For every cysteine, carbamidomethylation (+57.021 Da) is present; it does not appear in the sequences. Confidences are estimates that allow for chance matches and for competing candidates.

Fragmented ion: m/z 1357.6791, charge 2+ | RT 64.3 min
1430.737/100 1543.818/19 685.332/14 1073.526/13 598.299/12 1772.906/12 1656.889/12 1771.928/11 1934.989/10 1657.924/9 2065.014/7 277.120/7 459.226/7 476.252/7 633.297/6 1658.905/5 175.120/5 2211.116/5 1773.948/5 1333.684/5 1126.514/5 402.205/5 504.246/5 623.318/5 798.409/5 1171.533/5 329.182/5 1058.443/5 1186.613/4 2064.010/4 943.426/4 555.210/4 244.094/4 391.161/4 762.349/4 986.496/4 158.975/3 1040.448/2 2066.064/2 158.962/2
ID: FGEGLFEYDLLPFLSSTISPYYR
Probability: 99%
Modified residues: none
Calculated monoisotopic mass: 2713.3316 Da
Intensity explained: 79%
Protein's organism: Homo sapiens
Cleavage: one end was not made by the enzyme
Residues the ladder does not order: F1-G4, F6-E7, S16-T17, P20-Y22
Fragment annotation:
175.120  y1
244.094  GEG internal
277.120  FE internal
391.161  b4
476.252  a5
504.246  b5
555.210  FEYD internal
598.299  y4
633.297  b6-H2O
685.332  y5
762.349  b7-H2O
798.409  y6
943.426  b8
986.496  y8
1040.448  b9-H2O
1058.443  b9
1073.526  y9
1171.533  b10
1186.613  y10
1333.684  y11
1430.737  y12
1543.818  y13
1656.889  y14
1771.928  y15
1934.989  y16
2211.116  y18

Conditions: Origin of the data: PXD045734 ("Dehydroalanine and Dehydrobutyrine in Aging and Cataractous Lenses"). organism=Homo sapiens. The sample: material: lens fiber cells; extract: urea-insoluble fraction; lens region: outer nucleus. Digestion was done with trypsin. Instrument and fragmentation method: Q Exactive, HCD.